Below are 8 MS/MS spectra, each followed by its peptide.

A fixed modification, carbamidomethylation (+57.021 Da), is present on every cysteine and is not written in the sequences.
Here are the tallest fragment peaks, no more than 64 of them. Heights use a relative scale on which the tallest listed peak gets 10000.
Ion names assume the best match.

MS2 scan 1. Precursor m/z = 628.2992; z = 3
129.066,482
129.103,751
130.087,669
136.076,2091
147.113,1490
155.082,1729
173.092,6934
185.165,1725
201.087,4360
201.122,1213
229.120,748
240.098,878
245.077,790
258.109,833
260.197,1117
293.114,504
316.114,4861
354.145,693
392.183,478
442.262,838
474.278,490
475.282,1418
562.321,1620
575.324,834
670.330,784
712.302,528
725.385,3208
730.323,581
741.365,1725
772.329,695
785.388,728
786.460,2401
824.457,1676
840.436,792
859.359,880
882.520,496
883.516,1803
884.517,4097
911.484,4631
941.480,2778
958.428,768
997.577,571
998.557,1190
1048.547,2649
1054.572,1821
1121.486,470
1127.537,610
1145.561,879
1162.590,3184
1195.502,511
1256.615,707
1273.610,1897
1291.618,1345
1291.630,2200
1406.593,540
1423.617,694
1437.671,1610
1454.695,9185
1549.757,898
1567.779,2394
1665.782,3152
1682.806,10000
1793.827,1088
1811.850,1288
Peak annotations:
129.103: y1-H2O
130.087: y1-NH3
136.076: imm Y
147.113: y1
173.092: a2
201.087: b2
201.122: DL-CO internal
229.120: DL internal
245.077: ED internal
260.197: y2
293.114: YE internal
316.114: b3
392.183: DLY internal
562.321: y5
725.385: y6
824.457: y7
911.484: y8
1048.547: y9
1145.561: y10-NH3
1162.590: y10
1273.610: y11-H2O
1291.630: y11
1437.671: y12-NH3
1454.695: y12
1549.757: y13-H2O
1567.779: y13
1665.782: y14-NH3
1682.806: y14
1793.827: y15-H2O
1811.850: y15
Proposed peptides:
1. AEDLYENHSVYSSQIK, 99%
Bond coverage: 13 of 15 | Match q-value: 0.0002 | From protein: DNA-directed RNA polymerases I and III subunit RPAC1 (LOC113504882, A0A7E5WSQ2) | Species: Trichoplusia ni

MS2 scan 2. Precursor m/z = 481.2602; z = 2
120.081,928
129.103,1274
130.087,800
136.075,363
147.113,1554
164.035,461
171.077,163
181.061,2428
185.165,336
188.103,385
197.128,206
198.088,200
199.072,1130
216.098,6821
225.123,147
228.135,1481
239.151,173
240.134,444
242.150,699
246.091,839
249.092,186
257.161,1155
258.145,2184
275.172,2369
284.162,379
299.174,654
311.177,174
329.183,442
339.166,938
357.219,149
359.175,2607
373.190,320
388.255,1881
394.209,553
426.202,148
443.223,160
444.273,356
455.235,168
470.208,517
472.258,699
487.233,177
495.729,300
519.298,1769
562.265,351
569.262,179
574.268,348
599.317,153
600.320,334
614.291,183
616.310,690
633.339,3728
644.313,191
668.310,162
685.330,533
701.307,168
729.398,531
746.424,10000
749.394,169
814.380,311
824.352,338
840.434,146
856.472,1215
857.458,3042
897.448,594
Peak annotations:
129.103: y1-H2O
130.087: y1-NH3
147.113: y1
188.103: a2
198.088: b2-H2O
199.072: b2-NH3
216.098: b2
228.135: LN internal
242.150: QL internal
246.091: NM internal
257.161: y2-H2O
258.145: y2-NH3
275.172: y2
329.183: b3
359.175: LNM internal
373.190: MLQ internal
388.255: y3
426.202: b4-NH3
443.223: b4
472.258: precursor-H2O++
487.233: QLNM internal
519.298: y4
574.268: b5
616.310: y5-NH3
633.339: y5
729.398: y6-NH3
746.424: y6
857.458: y7-NH3
Proposed peptides:
1. SQLNMLQK, 99%
Bond coverage: 6 of 7 | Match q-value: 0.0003 | From protein: Small subunit processome component 20 homolog (LOC113494703, A0A7E5VKX4) | Species: Trichoplusia ni

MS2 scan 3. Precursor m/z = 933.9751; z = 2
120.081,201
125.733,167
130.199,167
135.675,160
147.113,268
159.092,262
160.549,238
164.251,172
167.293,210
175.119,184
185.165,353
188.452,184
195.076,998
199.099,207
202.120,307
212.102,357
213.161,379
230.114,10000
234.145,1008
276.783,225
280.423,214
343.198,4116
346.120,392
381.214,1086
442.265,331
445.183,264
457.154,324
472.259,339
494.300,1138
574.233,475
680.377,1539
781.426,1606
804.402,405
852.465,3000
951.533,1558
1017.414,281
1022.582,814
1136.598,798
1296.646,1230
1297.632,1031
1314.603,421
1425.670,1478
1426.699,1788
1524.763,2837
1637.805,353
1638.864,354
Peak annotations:
120.081: imm F
147.113: y1
159.092: imm W
185.165: IV-CO internal
202.120: a2
212.102: b2-H2O
213.161: IV internal
230.114: b2
234.145: y2
343.198: b3
346.120: CNA internal
381.214: y3
442.265: b4
472.259: ATWL internal
494.300: y4
680.377: y5
781.426: y6
852.465: y7
951.533: y8
1296.646: y11
1524.763: y13
Proposed peptides:
1. TQIVECNAVATWLFSK, 99%
Bond coverage: 12 of 15 | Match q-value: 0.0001

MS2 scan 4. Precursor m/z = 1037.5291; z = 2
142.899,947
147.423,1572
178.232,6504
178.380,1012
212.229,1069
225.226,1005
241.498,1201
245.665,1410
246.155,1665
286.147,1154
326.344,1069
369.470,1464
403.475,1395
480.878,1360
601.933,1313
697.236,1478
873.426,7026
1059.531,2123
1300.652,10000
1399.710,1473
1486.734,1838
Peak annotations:
246.155: y2
873.426: y8
1059.531: y10
1300.652: y13
1399.710: y14
1486.734: y15
Proposed peptides:
1. SVQSVSSVGALSVPWSAADAR, 90%
Bond coverage: 6 of 20 | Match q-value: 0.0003 | From protein: Nucleoredoxin-like (LOC113494531, A0A7E5VK67) | Species: Trichoplusia ni

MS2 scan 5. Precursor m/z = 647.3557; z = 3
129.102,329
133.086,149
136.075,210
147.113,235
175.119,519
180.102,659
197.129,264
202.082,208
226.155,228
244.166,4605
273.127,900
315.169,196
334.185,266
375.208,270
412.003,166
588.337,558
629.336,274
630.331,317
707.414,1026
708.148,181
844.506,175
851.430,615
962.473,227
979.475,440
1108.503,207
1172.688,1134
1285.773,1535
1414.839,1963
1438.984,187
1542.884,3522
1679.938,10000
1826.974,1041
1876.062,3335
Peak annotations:
175.119: y1
197.129: b2-CH4SO
334.185: b3-CH4SO
707.414: y12++
1172.688: y10
1285.773: y11
1542.884: y13
1679.938: y14
1826.974: y15
Proposed peptides:
1. LM[Oxidation]HEQLGIVQTRPVFR, 90%
Bond coverage: 7 of 15 | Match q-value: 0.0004 | From protein: Probable Ufm1-specific protease 2 (LOC113508396, A0A7E5X1Y1) | Species: Trichoplusia ni

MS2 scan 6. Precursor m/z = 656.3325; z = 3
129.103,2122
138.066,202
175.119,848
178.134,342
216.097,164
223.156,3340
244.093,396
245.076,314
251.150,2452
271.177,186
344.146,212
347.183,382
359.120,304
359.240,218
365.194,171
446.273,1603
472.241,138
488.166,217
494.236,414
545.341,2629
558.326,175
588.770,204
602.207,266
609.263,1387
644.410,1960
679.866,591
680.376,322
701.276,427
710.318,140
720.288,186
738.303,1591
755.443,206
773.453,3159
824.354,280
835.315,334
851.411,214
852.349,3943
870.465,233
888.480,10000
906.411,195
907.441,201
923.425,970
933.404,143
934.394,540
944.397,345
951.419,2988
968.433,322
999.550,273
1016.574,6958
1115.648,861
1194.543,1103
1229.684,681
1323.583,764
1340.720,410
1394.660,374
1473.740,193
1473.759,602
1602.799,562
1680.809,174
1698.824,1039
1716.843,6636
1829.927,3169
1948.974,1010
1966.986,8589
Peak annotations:
175.119: y1
216.097: NE-CO internal
223.156: a2
244.093: NE internal
245.076: ED internal
251.150: b2
271.177: y2-NH3
344.146: DEV internal
347.183: b3-H2O
359.120: NED internal
359.240: y3
365.194: b3
446.273: y4
472.241: VKDE internal
488.166: NEDE internal
494.236: b4
545.341: y5
558.326: y10++
588.770: b10-H2O++
609.263: b5
644.410: y6
679.866: y12++
738.303: b6
755.443: y7-H2O
773.453: y7
824.354: a7
835.315: b7-NH3
852.349: b7
870.465: y8-H2O
888.480: y8
923.425: a8
933.404: b8-H2O
934.394: b8-NH3
951.419: b8
999.550: y9-NH3
1016.574: y9
1115.648: y10
1194.543: b10
1229.684: y11
1323.583: b11
1340.720: y12-H2O
1473.759: y13
1602.799: y14
1698.824: y15-H2O
1716.843: y15
1829.927: y16
1966.986: precursor
Proposed peptides:
1. HINEDENVKDEVVSAIR, 99%
Bond coverage: 15 of 16 | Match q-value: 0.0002 | From protein: Uncharacterized protein LOC113498898 isoform X1 (LOC113498898, A0A7E5W2X2) | Species: Trichoplusia ni

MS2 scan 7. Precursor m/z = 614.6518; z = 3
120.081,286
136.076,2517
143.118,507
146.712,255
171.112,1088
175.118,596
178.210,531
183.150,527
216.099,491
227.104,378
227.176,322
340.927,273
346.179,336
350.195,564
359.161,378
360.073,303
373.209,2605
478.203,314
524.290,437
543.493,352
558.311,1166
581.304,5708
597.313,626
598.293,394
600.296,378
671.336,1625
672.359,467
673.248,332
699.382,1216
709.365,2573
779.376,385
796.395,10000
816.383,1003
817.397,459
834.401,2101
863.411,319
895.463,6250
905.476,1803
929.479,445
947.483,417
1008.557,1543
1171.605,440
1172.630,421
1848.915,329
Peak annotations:
120.081: imm F
136.076: imm Y
143.118: a2
171.112: b2
175.118: y1
216.099: SQ internal
346.179: y6-H2O++
524.290: y4
581.304: y5
600.296: b7
671.336: b8
709.365: y6
779.376: y7-NH3
796.395: y7
816.383: b9-H2O
834.401: b9
895.463: y8
929.479: b10-H2O
947.483: b10
1008.557: y9
1171.605: y10
Proposed peptides:
1. VATGEAAAYIVSQGTTFR, 99%
Bond coverage: 10 of 17 | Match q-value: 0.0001 | From protein: Inositol polyphosphate 1-phosphatase (LOC113500690, A0A7E5W9K2) | Species: Trichoplusia ni

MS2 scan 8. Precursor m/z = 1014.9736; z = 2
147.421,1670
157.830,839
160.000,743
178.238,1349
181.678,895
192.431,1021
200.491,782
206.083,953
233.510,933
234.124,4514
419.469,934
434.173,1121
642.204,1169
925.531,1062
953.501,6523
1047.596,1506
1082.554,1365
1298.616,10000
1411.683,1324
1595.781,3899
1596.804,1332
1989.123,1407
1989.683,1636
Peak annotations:
234.124: a2
434.173: b4
953.501: y9
1082.554: y10
1298.616: y12
1411.683: y13
1595.781: y15
Proposed peptides:
1. NFGDPSISEEPSTSSSFIK, 90%
Bond coverage: 5 of 18 | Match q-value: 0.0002 | From protein: RNA helicase (LOC113493060, A0A7E5VED3) | Species: Trichoplusia ni

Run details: The study's record names Spodoptera frugiperda and Trichoplusia ni. Peptides were produced with trypsin as the protease. Fragment peaks have been charge-reduced to 1+ wherever their charge could be determined.